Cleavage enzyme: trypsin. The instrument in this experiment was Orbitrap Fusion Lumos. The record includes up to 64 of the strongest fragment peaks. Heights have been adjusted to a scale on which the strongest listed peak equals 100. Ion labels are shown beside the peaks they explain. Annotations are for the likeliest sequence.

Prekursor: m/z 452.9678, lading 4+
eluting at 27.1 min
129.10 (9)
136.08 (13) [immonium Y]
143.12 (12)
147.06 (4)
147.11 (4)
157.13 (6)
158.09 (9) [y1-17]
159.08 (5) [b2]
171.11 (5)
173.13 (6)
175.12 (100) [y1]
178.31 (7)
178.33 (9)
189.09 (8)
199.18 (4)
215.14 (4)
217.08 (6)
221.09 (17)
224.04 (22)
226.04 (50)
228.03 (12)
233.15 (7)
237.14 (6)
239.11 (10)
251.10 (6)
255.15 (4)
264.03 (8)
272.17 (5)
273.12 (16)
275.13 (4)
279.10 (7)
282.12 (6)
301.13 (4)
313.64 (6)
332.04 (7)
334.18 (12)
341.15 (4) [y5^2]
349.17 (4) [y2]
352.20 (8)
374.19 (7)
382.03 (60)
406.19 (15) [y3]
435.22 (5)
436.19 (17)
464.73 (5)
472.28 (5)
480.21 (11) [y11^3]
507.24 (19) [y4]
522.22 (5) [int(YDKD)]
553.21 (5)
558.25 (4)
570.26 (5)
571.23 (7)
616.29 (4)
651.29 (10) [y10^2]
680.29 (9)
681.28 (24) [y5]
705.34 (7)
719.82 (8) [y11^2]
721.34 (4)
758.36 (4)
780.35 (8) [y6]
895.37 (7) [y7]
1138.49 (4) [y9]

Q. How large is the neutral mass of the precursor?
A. 1807.842 Da, the result of (m/z minus 1.00728) times 4.

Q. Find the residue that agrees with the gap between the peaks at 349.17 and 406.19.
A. Peak-to-peak difference 57.02; matches glycine (G), residue mass 57.02.

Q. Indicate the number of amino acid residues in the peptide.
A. The peptide has 15 residues.

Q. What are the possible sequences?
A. TGIVHYDKDVC[Propionamide]TGC[Propionamide]R
Assignment confidence: near certain, 99%

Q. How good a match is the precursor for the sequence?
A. The mass error is +4.2 ppm, as the calculated m/z is 452.9659.

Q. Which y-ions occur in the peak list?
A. y1, y2, y3, y4, y5, y6, y7, y9, y10 and y11.